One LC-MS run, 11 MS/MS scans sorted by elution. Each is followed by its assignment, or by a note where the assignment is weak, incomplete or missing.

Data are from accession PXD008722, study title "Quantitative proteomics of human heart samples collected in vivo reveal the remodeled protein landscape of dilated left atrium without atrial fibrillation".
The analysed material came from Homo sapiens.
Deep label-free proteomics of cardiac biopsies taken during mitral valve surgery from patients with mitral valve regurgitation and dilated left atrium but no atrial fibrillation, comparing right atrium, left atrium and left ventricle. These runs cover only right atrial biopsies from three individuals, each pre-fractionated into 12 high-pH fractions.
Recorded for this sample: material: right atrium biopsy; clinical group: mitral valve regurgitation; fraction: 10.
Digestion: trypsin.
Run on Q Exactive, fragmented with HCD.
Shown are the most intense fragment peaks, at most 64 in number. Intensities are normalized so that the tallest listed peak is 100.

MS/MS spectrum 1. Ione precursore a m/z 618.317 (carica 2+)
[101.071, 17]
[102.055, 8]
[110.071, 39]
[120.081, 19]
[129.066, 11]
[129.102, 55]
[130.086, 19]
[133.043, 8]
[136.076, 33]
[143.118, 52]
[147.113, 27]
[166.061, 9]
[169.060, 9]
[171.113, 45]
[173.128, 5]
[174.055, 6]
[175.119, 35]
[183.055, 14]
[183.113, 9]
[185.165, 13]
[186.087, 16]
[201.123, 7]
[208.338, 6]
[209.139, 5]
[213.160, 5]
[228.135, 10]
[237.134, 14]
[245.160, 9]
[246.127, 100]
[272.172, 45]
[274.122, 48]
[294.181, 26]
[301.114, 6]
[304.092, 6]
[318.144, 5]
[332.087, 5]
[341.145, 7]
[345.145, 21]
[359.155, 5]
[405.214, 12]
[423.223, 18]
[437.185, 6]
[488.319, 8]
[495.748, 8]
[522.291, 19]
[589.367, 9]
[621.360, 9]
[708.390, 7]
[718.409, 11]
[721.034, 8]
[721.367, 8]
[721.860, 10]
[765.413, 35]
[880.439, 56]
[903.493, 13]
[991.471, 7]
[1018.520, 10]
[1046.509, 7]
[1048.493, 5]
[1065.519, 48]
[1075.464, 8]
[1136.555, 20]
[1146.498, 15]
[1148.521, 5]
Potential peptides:
- VAGQDGSVVQ[+0.9840]FK, probability 99%
Calculated monoisotopic mass: 1234.6194 Da
Peak labels: y1 (147.11) | y2 (294.18) | y3 (423.22) | y4 (522.29) | y5 (621.36) | y6 (708.39) | y7 (765.41) | y8 (880.44) | y10 (1065.52) | y11 (1136.56) | b2 (171.11) | b3 (228.14) | y1-18 (129.10) | y1-17 (130.09) | y3-18 (405.21) | y9-17 (991.47) | y9-18^2 (495.75) | y10-17 (1048.49) | a2 (143.12) | internal-GQD (301.11) | internal-DGSV (359.16) | immonium Q (101.07) | immonium F (120.08)

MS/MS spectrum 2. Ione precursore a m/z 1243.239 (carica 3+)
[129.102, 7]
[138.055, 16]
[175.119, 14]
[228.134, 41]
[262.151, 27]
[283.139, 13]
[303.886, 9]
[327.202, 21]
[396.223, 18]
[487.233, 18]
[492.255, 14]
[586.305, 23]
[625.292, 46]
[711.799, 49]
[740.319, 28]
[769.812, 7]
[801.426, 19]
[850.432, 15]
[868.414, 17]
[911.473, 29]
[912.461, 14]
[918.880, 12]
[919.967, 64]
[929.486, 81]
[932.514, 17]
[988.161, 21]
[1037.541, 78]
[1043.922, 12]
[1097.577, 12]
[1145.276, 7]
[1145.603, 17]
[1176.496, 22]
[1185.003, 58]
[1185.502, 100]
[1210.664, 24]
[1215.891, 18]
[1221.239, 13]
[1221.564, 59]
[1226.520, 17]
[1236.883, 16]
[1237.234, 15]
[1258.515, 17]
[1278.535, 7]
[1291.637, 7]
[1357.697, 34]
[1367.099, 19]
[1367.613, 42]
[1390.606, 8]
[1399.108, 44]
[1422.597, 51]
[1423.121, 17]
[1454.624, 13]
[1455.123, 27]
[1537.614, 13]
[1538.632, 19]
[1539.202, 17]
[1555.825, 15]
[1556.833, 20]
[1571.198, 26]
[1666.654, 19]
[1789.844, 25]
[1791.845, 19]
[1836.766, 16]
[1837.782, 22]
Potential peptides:
- LNVC[+57.0215]VSKQPAIM[+15.9949]PGQSYGLEDGSC[+57.0215]SYKDFSESR via the M+2 peak, probability 99%
Calculated monoisotopic mass: 3724.6807 Da
Taxon: Homo sapiens
Peak labels: y1 (175.12) | y2 (262.15) | y5 (625.29) | y6 (740.32) | y7 (868.41) | y10 (1278.54) | y12 (1422.60) | y12^2 (711.80) | y13 (1537.61) | y14 (1666.65) | y16 (1836.77) | y16^2 (918.88) | y18^2 (1043.92) | y21^2 (1185.00) | y22^2 (1258.52) | y25^2 (1399.11) | b2 (228.13) | b3 (327.20) | b4 (487.23) | b5 (586.31) | b7 (801.43) | b8 (929.49) | b10 (1097.58) | b11 (1210.66) | b12 (1357.70) | y21-17^2 (1176.50) | y22-64^2 (1226.52) | y25-64^2 (1367.10) | y25-17^2 (1390.61) | y26-17^2 (1454.62) | b8-18 (911.47) | b8-17 (912.46) | parent-64^3 (1221.24) | parent-17^3 (1236.88) | internal-PGQ (283.14) | y21^2 iso1 (1185.50) | parent-64^3 iso1 (1221.56) | y26-17^2 iso1 (1455.12) | y16 iso1 (1837.78)

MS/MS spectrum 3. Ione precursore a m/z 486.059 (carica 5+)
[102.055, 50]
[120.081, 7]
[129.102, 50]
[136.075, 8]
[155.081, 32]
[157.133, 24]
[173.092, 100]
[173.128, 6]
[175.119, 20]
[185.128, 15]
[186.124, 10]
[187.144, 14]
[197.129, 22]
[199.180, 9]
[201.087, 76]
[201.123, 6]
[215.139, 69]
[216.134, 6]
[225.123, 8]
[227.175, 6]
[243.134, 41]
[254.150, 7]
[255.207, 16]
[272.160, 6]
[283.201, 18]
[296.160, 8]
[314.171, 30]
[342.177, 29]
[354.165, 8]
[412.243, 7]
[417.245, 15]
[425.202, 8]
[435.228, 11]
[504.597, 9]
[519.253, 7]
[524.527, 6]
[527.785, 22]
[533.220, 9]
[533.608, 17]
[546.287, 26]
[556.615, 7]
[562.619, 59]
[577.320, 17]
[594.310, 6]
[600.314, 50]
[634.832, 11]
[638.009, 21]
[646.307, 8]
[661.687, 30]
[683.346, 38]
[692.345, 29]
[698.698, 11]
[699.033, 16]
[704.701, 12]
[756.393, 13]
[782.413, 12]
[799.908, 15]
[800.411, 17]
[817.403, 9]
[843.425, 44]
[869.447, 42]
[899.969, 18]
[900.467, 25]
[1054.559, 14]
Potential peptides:
- AELEALLSSKDDVGKSVHELER via the M+1 peak, probability 99%
Calculated monoisotopic mass: 2424.2496 Da
Taxon: Homo sapiens
Peak labels: y1 (175.12) | y3 (417.25) | y4 (546.29) | y5 (683.35) | y5^2 (342.18) | y6 (782.41) | y7 (869.45) | y7^2 (435.23) | y9 (1054.56) | y9^2 (527.79) | y10^2 (577.32) | y11^2 (634.83) | y12^2 (692.35) | y13^2 (756.39) | y13^3 (504.60) | y14^2 (799.91) | y14^3 (533.61) | y15^2 (843.43) | y15^3 (562.62) | y16^2 (899.97) | y16^3 (600.31) | y17^3 (638.01) | y18^3 (661.69) | y19^3 (704.70) | b2 (201.09) | b3 (314.17) | b3-18 (296.16) | b4-18 (425.20) | a2 (173.09) | internal-AL-28 (157.13) | internal-LS-28 (173.13) | internal-AL (185.13) | internal-GK (186.12) | internal-LL-28 (199.18) | internal-LS (201.12) | internal-EL-28 (215.14) | internal-SK (216.13) | internal-EL-18 (225.12) | internal-LL (227.18) | internal-EL (243.13) | immonium E (102.06) | y14^2 iso1 (800.41) | y16^2 iso1 (900.47)

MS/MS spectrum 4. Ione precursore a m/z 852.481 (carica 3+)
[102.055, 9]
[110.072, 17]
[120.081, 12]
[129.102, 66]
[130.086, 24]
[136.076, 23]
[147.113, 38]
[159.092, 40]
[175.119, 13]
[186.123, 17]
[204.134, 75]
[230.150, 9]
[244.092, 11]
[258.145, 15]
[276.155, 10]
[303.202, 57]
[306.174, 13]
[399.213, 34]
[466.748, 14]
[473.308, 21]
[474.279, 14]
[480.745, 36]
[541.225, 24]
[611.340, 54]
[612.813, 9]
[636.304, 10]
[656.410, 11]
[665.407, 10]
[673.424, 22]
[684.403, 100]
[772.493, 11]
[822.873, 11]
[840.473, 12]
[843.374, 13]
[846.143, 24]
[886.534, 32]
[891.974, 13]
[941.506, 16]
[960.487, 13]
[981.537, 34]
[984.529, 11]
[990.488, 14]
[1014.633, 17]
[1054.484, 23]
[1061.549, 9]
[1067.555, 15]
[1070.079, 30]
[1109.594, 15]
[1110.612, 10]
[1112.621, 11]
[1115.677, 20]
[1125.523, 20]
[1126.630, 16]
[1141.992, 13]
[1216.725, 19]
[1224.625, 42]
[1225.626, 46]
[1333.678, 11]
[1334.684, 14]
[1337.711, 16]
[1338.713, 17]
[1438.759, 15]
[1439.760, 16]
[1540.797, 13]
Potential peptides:
- ALRETLPAEQDLTTKNVSIGIVGK via the M+2 peak, probability 99%
Calculated monoisotopic mass: 2552.4174 Da
Taxon: Homo sapiens
Peak labels: y1 (147.11) | y2 (204.13) | y3 (303.20) | y5 (473.31) | y7 (673.42) | y8 (772.49) | y9 (886.53) | y10 (1014.63) | y11 (1115.68) | y12 (1216.73) | y13^2 (665.41) | b6 (684.40) | b9 (981.54) | b10 (1109.59) | b11 (1224.63) | b11^2 (612.81) | b12 (1337.71) | b13 (1438.76) | b18^2 (984.53) | y1-18 (129.10) | y1-17 (130.09) | y2-18 (186.12) | a6 (656.41) | parent-17^3 (846.14) | internal-TK (230.15) | internal-QD (244.09) | internal-SIG (258.15) | internal-PAEQD (541.23) | immonium E (102.06) | b11 iso1 (1225.63) | b12 iso1 (1338.71) | b13 iso1 (1439.76)

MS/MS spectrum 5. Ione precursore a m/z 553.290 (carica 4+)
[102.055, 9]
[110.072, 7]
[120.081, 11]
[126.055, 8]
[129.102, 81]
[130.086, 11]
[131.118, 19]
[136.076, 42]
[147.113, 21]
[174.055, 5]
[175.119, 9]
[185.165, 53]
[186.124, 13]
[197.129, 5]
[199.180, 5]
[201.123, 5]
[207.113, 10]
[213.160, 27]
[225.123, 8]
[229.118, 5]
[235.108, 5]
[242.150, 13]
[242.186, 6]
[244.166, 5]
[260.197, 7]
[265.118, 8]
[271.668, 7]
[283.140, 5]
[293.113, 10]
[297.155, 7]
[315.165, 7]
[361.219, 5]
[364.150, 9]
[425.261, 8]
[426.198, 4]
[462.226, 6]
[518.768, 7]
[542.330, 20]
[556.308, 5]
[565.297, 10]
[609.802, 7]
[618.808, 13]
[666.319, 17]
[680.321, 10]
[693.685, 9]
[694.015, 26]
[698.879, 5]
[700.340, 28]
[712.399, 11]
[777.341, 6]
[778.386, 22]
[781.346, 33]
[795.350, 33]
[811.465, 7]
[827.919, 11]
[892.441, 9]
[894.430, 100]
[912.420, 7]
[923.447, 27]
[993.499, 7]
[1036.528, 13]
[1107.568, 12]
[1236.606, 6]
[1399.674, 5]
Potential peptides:
- LQGKEVGVYEALKDDSW[+31.9898]LK, probability 85%
- other, probability 15%
Calculated monoisotopic mass: 2209.1267 Da
Taxon: Homo sapiens
Peak labels: y1 (147.11) | y2 (260.20) | y4 (565.30) | y5 (680.32) | y6 (795.35) | y7 (923.45) | y7^2 (462.23) | y8 (1036.53) | y8^2 (518.77) | y9 (1107.57) | y10 (1236.61) | y10^2 (618.81) | y11 (1399.67) | y11^2 (700.34) | y13^2 (778.39) | y14^2 (827.92) | y15^2 (892.44) | b2 (242.15) | b5 (556.31) | b7 (712.40) | b8 (811.47) | y1-18 (129.10) | y1-17 (130.09) | y2-18 (242.19) | y6-18 (777.34) | y10-18^2 (609.80) | b2-17 (225.12) | internal-GKE-18 (297.16) | internal-GKE (315.17) | internal-YEA (364.15) | immonium E (102.06) | immonium Y (136.08)

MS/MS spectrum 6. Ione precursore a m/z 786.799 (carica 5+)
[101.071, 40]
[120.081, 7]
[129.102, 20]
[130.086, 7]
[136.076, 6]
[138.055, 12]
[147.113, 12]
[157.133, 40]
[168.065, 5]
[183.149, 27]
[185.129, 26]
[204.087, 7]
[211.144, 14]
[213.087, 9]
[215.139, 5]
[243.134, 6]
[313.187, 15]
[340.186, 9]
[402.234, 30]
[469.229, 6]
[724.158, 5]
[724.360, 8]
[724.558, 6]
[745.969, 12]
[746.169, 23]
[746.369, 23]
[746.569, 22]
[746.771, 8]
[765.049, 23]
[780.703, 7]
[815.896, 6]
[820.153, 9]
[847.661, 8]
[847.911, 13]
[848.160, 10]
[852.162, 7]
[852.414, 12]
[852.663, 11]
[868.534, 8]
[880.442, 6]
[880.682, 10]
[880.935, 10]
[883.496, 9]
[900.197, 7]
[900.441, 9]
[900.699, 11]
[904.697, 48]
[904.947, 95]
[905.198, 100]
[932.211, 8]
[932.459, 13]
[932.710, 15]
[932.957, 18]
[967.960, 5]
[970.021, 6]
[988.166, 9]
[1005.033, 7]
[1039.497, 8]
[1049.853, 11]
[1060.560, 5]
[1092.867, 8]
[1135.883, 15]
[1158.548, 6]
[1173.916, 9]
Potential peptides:
- ALQPLEEGEDEEKVSHQAGDHWLIRGPLEYVPSAK via the M+2 peak, probability 90%
Calculated monoisotopic mass: 3926.9439 Da
Taxon: Homo sapiens
Peak labels: y1 (147.11) | y4 (402.23) | y10 (1060.56) | y15^2 (883.50) | y18^2 (1005.03) | y28^3 (1049.85) | y29^3 (1092.87) | y30^3 (1135.88) | b2 (185.13) | b3 (313.19) | y1-18 (129.10) | y1-17 (130.09) | a2 (157.13) | immonium Q (101.07) | immonium Y (136.08)

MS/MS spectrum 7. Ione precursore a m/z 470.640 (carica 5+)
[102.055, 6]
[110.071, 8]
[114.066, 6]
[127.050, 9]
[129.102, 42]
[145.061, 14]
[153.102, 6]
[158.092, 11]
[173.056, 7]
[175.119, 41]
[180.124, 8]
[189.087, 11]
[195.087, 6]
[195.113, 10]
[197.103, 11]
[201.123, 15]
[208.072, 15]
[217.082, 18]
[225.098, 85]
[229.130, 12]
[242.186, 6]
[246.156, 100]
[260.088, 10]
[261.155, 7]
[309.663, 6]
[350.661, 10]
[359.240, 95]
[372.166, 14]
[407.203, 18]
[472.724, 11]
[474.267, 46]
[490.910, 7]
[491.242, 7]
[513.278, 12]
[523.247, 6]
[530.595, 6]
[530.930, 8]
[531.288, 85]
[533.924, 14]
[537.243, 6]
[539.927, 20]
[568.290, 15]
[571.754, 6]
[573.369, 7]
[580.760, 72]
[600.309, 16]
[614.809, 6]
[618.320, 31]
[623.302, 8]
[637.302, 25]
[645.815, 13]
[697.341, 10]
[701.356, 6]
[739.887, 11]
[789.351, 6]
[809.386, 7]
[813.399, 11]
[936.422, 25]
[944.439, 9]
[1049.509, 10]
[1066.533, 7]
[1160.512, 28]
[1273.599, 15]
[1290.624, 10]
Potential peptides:
- SHFGRDLMTDLKSEISGDLAR via the M+1 peak, probability 99%
Calculated monoisotopic mass: 2347.1590 Da
Taxon: Homo sapiens
Peak labels: y1 (175.12) | y2 (246.16) | y3 (359.24) | y3^2 (180.12) | y4 (474.27) | y5 (531.29) | y6 (618.32) | y6^2 (309.66) | b2 (225.10) | b3 (372.17) | b6^2 (350.66) | b7 (813.40) | b7^2 (407.20) | b8 (944.44) | b8^2 (472.72) | b9^2 (523.25) | b10 (1160.51) | b10^2 (580.76) | b11 (1273.60) | b11^2 (637.30) | b12^2 (701.36) | b14^2 (809.39) | b14^3 (539.93) | y1-17 (158.09) | y2-17 (229.13) | y5-18 (513.28) | y6-18 (600.31) | b10-18^2 (571.75) | a2 (197.10) | internal-SG-18 (127.05) | internal-SG (145.06) | internal-GD (173.06) | internal-TD-28 (189.09) | internal-IS (201.12) | internal-TD (217.08) | internal-LK (242.19) | internal-SGD (260.09) | immonium E (102.06) | immonium H (110.07)

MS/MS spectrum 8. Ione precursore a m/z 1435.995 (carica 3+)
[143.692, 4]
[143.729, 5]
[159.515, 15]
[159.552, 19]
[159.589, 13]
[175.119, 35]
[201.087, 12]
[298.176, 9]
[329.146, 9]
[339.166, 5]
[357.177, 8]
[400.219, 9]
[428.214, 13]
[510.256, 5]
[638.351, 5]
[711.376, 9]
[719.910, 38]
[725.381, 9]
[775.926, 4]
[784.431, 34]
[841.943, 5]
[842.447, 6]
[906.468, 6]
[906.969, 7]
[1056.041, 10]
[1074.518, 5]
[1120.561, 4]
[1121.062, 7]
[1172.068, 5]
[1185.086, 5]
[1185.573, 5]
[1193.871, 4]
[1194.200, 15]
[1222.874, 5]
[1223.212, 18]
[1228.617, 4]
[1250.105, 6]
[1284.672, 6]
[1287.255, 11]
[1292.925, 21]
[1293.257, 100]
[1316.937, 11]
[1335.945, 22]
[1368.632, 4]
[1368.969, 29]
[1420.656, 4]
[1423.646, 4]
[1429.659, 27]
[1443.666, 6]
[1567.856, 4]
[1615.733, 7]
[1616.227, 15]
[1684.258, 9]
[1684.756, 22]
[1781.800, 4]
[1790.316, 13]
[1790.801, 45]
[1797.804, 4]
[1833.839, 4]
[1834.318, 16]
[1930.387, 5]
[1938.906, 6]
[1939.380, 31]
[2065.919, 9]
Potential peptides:
- AEVGAPLSPDHSEEEEEEEEGLEEDEPRFTIIPNPLDR via the M+2 peak, probability 90%
Calculated monoisotopic mass: 4302.9564 Da
Taxon: Homo sapiens
Peak labels: y1 (175.12) | y6 (711.38) | y12^2 (719.91) | y13 (1567.86) | y13^2 (784.43) | y14^2 (841.94) | y15^2 (906.47) | y18^2 (1056.04) | y19^2 (1120.56) | y20^2 (1185.09) | y27^2 (1615.73) | y28^2 (1684.26) | y36^3 (1368.63) | b2 (201.09) | b4 (357.18) | b5 (428.21) | b7 (638.35) | b8 (725.38) | b11 (1074.52) | y13-17^2 (775.93) | b4-18 (339.17) | a5 (400.22) | parent-17^3 (1429.66) | internal-PLS (298.18) | internal-PLSPD (510.26) | y14^2 iso1 (842.45) | y15^2 iso1 (906.97) | y19^2 iso1 (1121.06) | y36^3 iso1 (1368.97) | y27^2 iso1 (1616.23) | y28^2 iso1 (1684.76)

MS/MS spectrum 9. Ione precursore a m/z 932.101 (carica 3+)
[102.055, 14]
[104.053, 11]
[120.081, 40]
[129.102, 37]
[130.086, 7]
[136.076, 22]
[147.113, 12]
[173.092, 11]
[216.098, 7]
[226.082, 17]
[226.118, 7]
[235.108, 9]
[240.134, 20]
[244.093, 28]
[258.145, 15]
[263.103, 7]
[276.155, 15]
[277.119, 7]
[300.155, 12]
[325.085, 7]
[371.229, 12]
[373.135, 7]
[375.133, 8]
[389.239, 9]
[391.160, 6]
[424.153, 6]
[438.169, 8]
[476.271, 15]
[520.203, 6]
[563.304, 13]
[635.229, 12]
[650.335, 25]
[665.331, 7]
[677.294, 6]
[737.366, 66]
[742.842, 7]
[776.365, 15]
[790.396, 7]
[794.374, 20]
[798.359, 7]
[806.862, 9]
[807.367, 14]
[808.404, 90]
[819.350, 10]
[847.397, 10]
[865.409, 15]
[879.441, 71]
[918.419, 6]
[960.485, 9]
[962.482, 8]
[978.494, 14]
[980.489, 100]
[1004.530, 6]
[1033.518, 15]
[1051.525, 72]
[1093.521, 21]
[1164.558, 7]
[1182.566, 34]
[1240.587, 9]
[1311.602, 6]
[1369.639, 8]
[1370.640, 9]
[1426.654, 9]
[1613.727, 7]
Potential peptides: none found

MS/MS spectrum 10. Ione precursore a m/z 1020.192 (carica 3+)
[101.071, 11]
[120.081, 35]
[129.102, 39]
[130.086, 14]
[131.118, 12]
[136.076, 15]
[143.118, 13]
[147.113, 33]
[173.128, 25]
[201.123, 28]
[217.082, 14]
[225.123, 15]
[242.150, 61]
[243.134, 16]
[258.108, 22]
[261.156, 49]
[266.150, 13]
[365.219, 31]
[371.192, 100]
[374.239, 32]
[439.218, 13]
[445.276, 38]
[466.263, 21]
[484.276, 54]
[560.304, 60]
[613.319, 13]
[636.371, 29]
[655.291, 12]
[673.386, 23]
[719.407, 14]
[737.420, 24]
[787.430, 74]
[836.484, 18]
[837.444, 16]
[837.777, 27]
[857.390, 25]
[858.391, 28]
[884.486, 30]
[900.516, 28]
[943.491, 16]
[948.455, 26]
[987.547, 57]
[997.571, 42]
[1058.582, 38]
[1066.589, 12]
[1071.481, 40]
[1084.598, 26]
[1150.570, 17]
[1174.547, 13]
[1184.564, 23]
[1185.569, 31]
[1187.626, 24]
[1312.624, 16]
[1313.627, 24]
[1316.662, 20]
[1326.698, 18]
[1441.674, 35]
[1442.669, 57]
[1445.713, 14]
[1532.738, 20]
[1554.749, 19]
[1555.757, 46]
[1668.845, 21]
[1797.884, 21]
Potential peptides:
- TVPPAVTGITFLSGGQSEEEASINLN[+0.9840]AINK, probability 99%
Calculated monoisotopic mass: 3057.5506 Da
Taxon: Homo sapiens
Peak labels: y1 (147.11) | y2 (261.16) | y3 (374.24) | y4 (445.28) | y5 (560.30) | y6 (673.39) | y7 (787.43) | y8 (900.52) | y9 (987.55) | y10 (1058.58) | y11 (1187.63) | y12 (1316.66) | y13 (1445.71) | y14 (1532.74) | b2 (201.12) | b5 (466.26) | b9 (836.48) | b11 (1084.60) | y1-18 (129.10) | y1-17 (130.09) | b11-18 (1066.59) | a2 (173.13) | internal-PPA (266.15) | internal-VPPA (365.22) | immonium Q (101.07) | immonium F (120.08)

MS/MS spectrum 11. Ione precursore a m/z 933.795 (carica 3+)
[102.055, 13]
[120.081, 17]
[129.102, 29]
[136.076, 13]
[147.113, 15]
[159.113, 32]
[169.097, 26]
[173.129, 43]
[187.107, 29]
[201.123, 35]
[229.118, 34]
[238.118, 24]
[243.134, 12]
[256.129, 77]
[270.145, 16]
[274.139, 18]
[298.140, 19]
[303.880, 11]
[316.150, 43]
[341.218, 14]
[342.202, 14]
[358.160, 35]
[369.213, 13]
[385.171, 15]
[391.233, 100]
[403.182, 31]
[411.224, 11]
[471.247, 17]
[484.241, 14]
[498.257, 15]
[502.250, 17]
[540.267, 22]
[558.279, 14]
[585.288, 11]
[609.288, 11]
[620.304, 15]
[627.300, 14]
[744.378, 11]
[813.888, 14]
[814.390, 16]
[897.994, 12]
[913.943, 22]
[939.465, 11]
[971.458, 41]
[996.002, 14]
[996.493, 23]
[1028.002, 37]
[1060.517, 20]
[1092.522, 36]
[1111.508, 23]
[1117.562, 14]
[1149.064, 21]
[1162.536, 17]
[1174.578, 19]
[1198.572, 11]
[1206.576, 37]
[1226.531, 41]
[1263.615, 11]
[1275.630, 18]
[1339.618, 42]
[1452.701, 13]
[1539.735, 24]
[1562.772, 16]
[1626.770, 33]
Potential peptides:
- VSSIDLEIDSLSSLLDDM[+15.9949]TKNDPFK via the M+1 peak, probability 99%
Calculated monoisotopic mass: 2797.3579 Da
Taxon: Homo sapiens
Peak labels: y1 (147.11) | y3 (391.23) | y5 (620.30) | y9 (1111.51) | y10 (1226.53) | y11 (1339.62) | y12 (1452.70) | y13 (1539.74) | y14 (1626.77) | y14^2 (813.89) | y16^2 (913.94) | y17^2 (971.46) | y18^2 (1028.00) | y19^2 (1092.52) | y20^2 (1149.06) | y21^2 (1206.58) | b2 (187.11) | b3 (274.14) | b5 (502.25) | b7 (744.38) | y1-18 (129.10) | y10-64 (1162.54) | y14-64 (1562.77) | y17-64^2 (939.47) | y18-64^2 (996.00) | y19-64^2 (1060.52) | y21-64^2 (1174.58) | b2-18 (169.10) | b3-18 (256.13) | b4-18 (369.21) | b5-18 (484.24) | a2 (159.11) | internal-SI-28 (173.13) | internal-SI (201.12) | internal-ID (229.12) | internal-LE (243.13) | internal-SID-18 (298.14) | internal-SID (316.15) | internal-IDL (342.20) | internal-DLE (358.16) | internal-SSID (403.18) | internal-IDLE (471.25) | immonium E (102.06) | immonium F (120.08) | y14^2 iso1 (814.39)